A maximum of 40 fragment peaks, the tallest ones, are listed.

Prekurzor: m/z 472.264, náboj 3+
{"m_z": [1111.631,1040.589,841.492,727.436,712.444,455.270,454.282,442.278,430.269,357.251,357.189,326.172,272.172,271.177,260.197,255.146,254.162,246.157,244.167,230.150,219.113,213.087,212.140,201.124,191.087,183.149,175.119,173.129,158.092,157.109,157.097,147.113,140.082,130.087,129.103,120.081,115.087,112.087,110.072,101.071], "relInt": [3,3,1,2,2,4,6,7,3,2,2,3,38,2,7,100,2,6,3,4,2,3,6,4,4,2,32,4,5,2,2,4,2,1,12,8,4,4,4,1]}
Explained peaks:
101.071 Imm-Q
112.087 Imm-R-NH3
120.081 Imm-F
129.103 a2
157.097 b2
157.109 y1-H2O
158.092 y1-NH3
175.119 y1
246.157 y2
357.189 b4-H2O
712.444 y6
841.492 y7
1040.589 y9
1111.631 y10
Suggested sequence: GVFAAQEIKPQAR - 99%
Modified residues: none | Elemental formula: C63H103N19O18 | Bond coverage: 7 of 12 | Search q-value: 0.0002 | Protein: Endonuclease NucS (nucS, A0ABY3YY51) | Residues: 178-190 | Taxon: Streptomyces rimosus | Order not shown by the fragments: G1-V2, A5-Q6, I8-Q11

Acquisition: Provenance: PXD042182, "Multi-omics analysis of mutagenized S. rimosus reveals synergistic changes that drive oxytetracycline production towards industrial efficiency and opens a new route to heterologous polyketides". The biological material was derived from Streptomyces rimosus subsp. rimosus. The sample: material: cells. The proteins underwent trypsin digestion. The mass spectrometer was Q Exactive HF. These are deconvoluted peaks, so an ion of higher charge, the precursor included, can appear at its 1+ m/z.